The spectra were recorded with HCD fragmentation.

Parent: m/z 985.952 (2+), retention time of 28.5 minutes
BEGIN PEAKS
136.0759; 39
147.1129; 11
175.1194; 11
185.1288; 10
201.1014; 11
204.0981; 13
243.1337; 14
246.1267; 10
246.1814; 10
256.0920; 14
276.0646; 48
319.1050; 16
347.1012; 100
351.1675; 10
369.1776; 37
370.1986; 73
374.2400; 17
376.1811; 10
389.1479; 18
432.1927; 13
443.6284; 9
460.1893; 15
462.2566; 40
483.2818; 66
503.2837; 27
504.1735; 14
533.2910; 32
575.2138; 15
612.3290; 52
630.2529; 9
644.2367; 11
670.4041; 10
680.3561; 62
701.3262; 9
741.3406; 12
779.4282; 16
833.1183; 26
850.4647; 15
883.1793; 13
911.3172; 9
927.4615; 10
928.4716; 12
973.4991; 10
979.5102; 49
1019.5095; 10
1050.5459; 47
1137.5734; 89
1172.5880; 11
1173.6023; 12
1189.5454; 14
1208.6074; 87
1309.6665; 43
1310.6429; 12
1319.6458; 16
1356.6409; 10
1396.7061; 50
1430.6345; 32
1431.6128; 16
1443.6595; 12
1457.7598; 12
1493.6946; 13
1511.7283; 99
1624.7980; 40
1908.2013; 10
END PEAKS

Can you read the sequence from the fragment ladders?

For precursor m/z 985.952 and charge 2+: neutral mass 1969.889 Da.

Beginning at water plus a proton (19.018), read the y ions from the C-terminus:
y1 147.1129: +128.0951 = K
y2 246.1814: +99.0685 = V
y4 462.2566: +216.0752 = a gap that could be D + T, or E + S
y5 533.2910: +71.0344 = A
y6 680.3561: +147.0651 = F
y7 779.4282: +99.0721 = V
y8 850.4647: +71.0365 = A
y9 979.5102: +129.0455 = E
y10 1050.5459: +71.0357 = A
y11 1137.5734: +87.0275 = S
y12 1208.6074: +71.0340 = A
y13 1309.6665: +101.0591 = T
y14 1396.7061: +87.0396 = S
y15 1511.7283: +115.0222 = D
y16 1624.7980: +113.0697 = L/I
MH+ minus the last y ion: 346.10 = a gap that could be C(+57.02) + W

b-ion series, N-terminus onward, starting at 1.007 (a proton):
b? 347.1012: +346.0939 = a gap that could be C(+57.02) + W
b? 460.1893: +113.0881 = L/I
b? 575.2138: +115.0245 = D

From these steps alone: {346.0939}LDSTASAEAVFA{216.0752}VK. L stands for leucine or isoleucine, which have the same mass.

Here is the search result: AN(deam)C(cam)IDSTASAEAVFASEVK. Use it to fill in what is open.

346.0939 Da is AN(deam)C(cam), whose residues add up to 346.095.
216.0752 Da is SE, whose residues add up to 216.075.
Peptide mass: 1969.894 Da (calculated).

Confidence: near certain, 99%
Identified fragments: 147.1129 = y1 | 246.1814 = y2 | 276.0646 = internal N(deam)C(cam) | 319.1050 = a3 | 347.1012 = b3 | 389.1479 = internal N(deam)C(cam)I | 432.1927 = a4 | 460.1893 = b4 | 462.2566 = y4 | 504.1735 = internal N(deam)C(cam)ID | 533.2910 = y5 | 575.2138 = b5 | 644.2367 = b6-H2O | 680.3561 = y6 | 779.4282 = y7 | 850.4647 = y8 | 979.5102 = y9 | 1050.5459 = y10 | 1137.5734 = y11 | 1208.6074 = y12 | 1309.6665 = y13 | 1396.7061 = y14 | 1493.6946 = y15-H2O | 1511.7283 = y15 | 1624.7980 = y16